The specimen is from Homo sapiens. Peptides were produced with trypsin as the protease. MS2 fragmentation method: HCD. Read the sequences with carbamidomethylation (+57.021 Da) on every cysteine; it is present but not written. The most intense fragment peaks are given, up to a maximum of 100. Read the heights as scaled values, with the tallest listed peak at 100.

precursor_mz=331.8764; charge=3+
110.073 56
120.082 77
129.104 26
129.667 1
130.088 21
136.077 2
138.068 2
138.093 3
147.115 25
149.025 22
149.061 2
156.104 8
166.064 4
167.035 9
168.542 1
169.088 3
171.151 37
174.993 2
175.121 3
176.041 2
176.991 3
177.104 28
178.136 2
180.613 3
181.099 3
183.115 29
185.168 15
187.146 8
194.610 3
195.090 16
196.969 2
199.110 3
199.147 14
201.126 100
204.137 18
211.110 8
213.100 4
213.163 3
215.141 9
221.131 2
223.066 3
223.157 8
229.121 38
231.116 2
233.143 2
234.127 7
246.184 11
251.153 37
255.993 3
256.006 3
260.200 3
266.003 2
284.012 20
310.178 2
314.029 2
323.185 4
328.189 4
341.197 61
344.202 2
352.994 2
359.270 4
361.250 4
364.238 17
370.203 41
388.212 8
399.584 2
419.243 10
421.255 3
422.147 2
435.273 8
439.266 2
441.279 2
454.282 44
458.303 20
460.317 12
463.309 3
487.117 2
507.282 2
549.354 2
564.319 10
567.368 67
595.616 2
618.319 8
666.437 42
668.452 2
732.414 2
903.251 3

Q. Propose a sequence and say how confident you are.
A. VEVVLLHGK - 0.99

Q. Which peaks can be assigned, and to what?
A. imm(H) 110.073, y1-H2O 129.104, y1-NH3 130.088, y1 147.115, int(VV-CO) 171.151, int(VL-CO) 185.168, int(HG) 195.090, int(VV) 199.147, a2 201.126, y2 204.137, b2-H2O 211.110, int(VL) 213.163, int(LH-CO) 223.157, b2 229.121, int(LH) 251.153, b3-H2O 310.178, y3-H2O 323.185, b3 328.189, y3 341.197, int(LLH) 364.238, y8-NH3++ 439.266, int(EVVL) 441.279, y4 454.282, int(VLLH) 463.309, y5 567.368, y6 666.437

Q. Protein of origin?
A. Protein ABHD14A (ABHD14A, Q9BUJ0), residues 95 to 103.

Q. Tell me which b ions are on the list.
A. b2 and b3.

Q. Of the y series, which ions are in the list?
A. y1, y2, y3, y4, y5 and y6.

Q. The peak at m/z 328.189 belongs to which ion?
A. Ion: b3. m/z: 328.189. Corresponds to the first 3 residues (VEV), charge 1+.